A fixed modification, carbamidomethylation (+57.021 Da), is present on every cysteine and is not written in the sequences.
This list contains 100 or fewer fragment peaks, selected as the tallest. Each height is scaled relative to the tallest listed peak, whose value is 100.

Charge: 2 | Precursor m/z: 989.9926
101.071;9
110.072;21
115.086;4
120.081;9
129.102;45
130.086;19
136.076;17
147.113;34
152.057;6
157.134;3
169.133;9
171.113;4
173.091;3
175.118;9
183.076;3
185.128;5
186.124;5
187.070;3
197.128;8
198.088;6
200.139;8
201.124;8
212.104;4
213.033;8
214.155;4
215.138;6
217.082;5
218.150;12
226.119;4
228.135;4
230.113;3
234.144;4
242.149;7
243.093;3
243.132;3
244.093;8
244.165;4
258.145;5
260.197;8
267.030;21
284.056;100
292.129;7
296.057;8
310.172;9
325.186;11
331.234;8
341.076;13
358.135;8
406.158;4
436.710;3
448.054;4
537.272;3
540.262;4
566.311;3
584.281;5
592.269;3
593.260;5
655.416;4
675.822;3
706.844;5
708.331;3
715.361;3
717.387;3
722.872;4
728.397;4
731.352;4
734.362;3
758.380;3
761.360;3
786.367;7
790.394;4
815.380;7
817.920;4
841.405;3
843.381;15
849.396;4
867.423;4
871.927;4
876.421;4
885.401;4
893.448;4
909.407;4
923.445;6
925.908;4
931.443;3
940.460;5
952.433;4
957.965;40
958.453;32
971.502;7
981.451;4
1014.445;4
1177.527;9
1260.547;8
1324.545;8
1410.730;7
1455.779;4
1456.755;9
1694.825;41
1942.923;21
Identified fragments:
  147.113 y_1+ +K
  218.150 y_2+ +A
  331.234 y_3+ +I
  655.416 y_6+ +PVQ
  173.091 b_2+ +AT
  230.113 b_3+ +G
  1177.527 b_10+
  129.102 y_1-H2O+
  130.086 y_1-NH3+
  200.139 y_2-H2O+
  201.124 y_2-NH3+
  212.104 b_3-H2O+
  101.071 Q immonium
  110.072 H immonium
  136.076 Y immonium
Call: ATGYQLNHEYM[Oxidation]PVQIAK (prob. 98%)
Modified residues: oxidation on M11; Monoisotopic mass: 1977.9618 Da; Intensity explained: 23%; Backbone bonds with an ion: 7 of 16; Protein: Nebulin isoform X1 (neb, A0AC58GGB3); Location: 4197-4213; Neutral mass: 1977.971 Da; Residues whose order the peaks leave open: A1-T2, Y4-Y10, P12-Q14

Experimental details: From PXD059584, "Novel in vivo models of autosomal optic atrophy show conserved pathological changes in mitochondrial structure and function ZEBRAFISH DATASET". Sample from Danio rerio. Conditions of this sample: material: larval heads. Cleaved with trypsin. MS instrument: Q Exactive. Charge deconvolution was applied to those fragments whose charge was readable.